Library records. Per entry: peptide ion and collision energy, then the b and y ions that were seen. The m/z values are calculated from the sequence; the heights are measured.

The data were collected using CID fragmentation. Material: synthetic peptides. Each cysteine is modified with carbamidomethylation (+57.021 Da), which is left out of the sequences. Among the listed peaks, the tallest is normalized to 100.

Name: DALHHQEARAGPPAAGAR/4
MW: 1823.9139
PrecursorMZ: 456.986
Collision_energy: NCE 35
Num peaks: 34
175.119 2 y1+
187.071 9 b2+
246.156 2 y2+
271.656 3 y6++
287.640 1 b5++
300.155 1 b3+
303.178 25 y3+
320.182 2 y7++
351.670 3 b6++
374.215 48 y4+
375.204 9 y12+++
396.195 16 b11+++
416.191 4 b7++
417.890 3 y13+++
428.546 100 b12+++
437.214 3 b4+
445.252 23 y5+
460.897 3 b13+++
463.576 10 y14+++
484.576 45 b14+++
497.781 11 y11++
508.255 6 b15+++
509.263 67 y15+++
527.262 1 b16+++
542.305 14 y6+
546.957 70 y16+++
562.302 10 y12++
570.636 3 y17+++
574.273 14 b5+
593.789 33 b11++
626.331 5 y13++
642.316 16 b12++
694.861 13 y14++
726.361 33 b14++

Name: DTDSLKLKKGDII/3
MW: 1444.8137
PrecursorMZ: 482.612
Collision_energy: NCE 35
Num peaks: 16
217.082 6 b2+
245.186 1 y2+
393.758 1 y7++
417.234 2 y4+
457.805 3 y8++
514.347 3 y9++
515.301 2 b9++
543.811 1 b10++
545.329 1 y5+
557.863 25 y10++
601.325 8 b11++
615.377 100 y11++
657.867 26 b12++
660.320 2 b6+
665.901 7 y12++
673.424 1 y6+

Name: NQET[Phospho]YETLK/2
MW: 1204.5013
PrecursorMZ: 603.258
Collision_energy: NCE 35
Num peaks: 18
243.109 44 b2+
260.197 11 y2+
327.179 3 y5++
361.245 55 y3+
372.151 21 b3+
417.686 2 y6++
482.207 2 y7++
490.287 44 y4+
546.236 45 y8++
553.165 4 b4+
653.350 41 y5+
716.229 3 b5+
834.365 44 y6+
845.271 20 b6+
946.319 15 b7+
963.407 100 y7+
1059.403 11 b8+
1091.466 1 y8+